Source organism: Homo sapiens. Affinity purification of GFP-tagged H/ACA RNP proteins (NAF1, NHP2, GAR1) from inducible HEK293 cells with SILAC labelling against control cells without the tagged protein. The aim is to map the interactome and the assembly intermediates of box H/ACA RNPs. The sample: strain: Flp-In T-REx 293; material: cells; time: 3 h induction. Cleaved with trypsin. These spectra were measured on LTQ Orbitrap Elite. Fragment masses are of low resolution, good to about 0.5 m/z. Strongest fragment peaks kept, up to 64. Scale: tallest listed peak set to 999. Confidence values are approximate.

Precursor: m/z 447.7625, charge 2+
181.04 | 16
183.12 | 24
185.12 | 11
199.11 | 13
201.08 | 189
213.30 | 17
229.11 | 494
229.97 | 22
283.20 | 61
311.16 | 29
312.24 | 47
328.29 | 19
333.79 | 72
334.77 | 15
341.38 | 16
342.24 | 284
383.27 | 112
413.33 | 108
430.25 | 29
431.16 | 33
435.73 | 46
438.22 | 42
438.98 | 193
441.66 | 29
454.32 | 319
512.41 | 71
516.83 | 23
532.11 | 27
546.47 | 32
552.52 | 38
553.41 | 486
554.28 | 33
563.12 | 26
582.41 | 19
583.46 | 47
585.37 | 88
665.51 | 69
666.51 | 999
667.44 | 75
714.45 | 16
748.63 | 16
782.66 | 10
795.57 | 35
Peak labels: 312.24 [y2 +MR(+6.02)], 383.27 [y3 +A], 454.32 [y4 +A], 553.41 [y5 +V], 666.51 [y6 +I], 333.79 [y6^2], 795.57 [y7 +E], 229.11 [b2 +VE], 342.24 [b3 +I], 512.41 [b5 +VA], 583.46 [b6 +A], 714.45 [b7 +M], 201.08 [a2], 413.33 [a4], 438.98 [precursor-H2O^2], 554.28 [y5 13C], 667.44 [y6 13C]
Candidate: VEIVAAMR(+6.02)
Certainty: near certain
Mods: a heavy SILAC label on R8 | Molecular formula: C32[13C]6H69N11O11S | Theoretical neutral mass: 893.5100 Da | Backbone bonds with an ion: 7 of 7 | Stretches of unproven order: none